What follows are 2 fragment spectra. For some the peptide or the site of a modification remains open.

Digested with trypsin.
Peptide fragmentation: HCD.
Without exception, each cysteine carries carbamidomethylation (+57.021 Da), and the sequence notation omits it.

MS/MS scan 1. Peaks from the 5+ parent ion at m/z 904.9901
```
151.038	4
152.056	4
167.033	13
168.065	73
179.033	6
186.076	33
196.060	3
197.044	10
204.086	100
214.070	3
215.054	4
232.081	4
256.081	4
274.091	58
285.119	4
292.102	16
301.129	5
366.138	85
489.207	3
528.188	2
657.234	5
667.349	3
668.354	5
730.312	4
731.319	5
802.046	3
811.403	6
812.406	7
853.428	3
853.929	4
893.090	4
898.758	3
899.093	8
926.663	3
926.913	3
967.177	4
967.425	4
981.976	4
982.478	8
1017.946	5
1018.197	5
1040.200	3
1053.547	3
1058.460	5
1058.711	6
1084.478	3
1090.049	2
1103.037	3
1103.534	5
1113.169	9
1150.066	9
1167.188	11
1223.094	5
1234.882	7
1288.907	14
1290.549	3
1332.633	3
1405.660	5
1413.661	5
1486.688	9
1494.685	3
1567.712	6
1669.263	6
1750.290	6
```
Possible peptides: no peptide assigned

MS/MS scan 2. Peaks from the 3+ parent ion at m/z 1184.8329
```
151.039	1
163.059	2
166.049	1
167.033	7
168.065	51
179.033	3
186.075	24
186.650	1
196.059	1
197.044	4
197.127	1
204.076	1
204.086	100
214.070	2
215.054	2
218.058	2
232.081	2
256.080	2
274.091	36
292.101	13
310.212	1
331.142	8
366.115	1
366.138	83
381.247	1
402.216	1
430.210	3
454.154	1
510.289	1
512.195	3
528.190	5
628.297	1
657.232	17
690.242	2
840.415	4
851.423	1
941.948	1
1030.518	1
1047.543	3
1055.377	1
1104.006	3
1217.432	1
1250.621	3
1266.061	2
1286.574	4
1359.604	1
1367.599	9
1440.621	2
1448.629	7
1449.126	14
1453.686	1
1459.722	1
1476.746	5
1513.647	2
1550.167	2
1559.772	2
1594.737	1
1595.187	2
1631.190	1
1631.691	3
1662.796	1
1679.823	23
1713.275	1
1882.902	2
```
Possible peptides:
- CGLVPVLAENYNK, glycosylated (about 2076 Da of glycan, composition uncertain) (confidence 0.90)
Assignments: ox HexNAc (204.086) | ox HexHexNAc (366.138) | ox HexNAc-2H2O (168.065) | ox NeuAc-H2O (274.091) | ox HexNAc-H2O (186.075) | Y1 (1679.823) | ox HexHexNAcNeuAc (657.232) | ox NeuAc (292.101) | b3 (331.142) | ox Hex2HexNAc (528.190) | Y0 (1476.746) | Y1²⁺ (840.415) | b4 (430.210) | y9 (1047.543) | Y4²⁺ (1104.006) | b2 (218.058) | Y2 (1882.902) | y9-NH3 (1030.518) | int. VP (197.127) | int. LVP (310.212) | a4 (402.216) | int. PVLAE (510.289) | Y2²⁺ (941.948) | y7 (851.423) | int. PVLA (381.247)